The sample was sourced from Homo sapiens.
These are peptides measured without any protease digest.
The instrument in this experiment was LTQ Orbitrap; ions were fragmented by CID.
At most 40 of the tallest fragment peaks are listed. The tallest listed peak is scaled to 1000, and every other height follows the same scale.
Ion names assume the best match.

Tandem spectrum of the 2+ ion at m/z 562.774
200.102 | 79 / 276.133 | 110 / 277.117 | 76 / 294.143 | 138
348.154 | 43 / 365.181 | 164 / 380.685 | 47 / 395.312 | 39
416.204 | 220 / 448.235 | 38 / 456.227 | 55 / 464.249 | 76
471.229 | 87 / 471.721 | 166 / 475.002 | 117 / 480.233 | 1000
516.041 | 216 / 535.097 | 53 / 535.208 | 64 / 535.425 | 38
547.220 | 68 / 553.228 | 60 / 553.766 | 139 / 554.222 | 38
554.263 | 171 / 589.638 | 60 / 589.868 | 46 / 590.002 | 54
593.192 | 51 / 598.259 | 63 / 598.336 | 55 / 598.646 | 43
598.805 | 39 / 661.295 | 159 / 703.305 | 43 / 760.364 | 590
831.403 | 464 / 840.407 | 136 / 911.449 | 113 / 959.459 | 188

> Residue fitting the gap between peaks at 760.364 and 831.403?
Subtraction gives 71.039, which matches the residue mass of alanine (A) (71.037).

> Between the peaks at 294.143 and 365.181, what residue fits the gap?
The two peaks differ by 71.038; this matches alanine (A), residue mass 71.037.

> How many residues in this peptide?
Its length is 9 residues.

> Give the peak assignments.
- 200.102: internal AQ
- 276.133: y2-H2O
- 277.117: y2-NH3
- 294.143: y2
- 348.154: y3-NH3
- 365.181: y3
- 380.685: b6^2
- 416.204: b7^2
- 464.249: y4
- 471.229: b8-H2O^2
- 471.721: b8-NH3^2
- 480.233: b8^2
- 553.766: precursor-H2O^2
- 554.263: precursor-NH3^2
- 661.295: b5
- 760.364: b6
- 831.403: b7
- 959.459: b8

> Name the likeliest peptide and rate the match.
KQM[Oxidation]EQVAQF
Reliability: firm
Also possible: none